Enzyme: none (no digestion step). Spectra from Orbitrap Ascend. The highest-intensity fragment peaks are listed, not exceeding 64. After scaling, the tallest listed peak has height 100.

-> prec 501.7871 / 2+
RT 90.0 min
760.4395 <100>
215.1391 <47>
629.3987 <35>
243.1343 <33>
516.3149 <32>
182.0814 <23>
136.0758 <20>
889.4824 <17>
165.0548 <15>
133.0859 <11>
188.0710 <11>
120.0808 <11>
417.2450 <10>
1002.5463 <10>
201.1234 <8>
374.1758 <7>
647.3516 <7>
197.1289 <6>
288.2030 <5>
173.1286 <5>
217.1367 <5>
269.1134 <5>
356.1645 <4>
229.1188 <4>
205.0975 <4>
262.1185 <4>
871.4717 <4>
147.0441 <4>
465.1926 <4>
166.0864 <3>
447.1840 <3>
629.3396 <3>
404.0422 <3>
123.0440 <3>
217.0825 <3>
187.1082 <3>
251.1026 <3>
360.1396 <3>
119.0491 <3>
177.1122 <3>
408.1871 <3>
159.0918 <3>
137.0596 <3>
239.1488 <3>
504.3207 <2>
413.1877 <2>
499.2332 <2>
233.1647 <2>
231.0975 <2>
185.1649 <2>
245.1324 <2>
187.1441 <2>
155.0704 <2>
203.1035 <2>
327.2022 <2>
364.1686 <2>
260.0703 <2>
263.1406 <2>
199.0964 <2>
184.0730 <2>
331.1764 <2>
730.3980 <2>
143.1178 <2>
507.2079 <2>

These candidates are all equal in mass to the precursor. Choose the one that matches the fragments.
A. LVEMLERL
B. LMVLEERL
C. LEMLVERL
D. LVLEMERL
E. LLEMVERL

Answer: C
The b and y ions that match come to 4 for A, 5 for B, 9 for C, 4 for D and 6 for E.

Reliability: 99%
Annotated peaks: {"internal VE-CO": 201.1234, "a2": 215.1391, "internal ML-CO": 217.1367, "internal VE": 229.1188, "b2": 243.1343, "internal ML": 245.1324, "y2": 288.2030, "b3-H2O": 356.1645, "b3": 374.1758, "y3": 417.2450, "y4": 516.3149, "y5": 629.3987, "y6": 760.4395, "b7": 871.4717, "y7": 889.4824}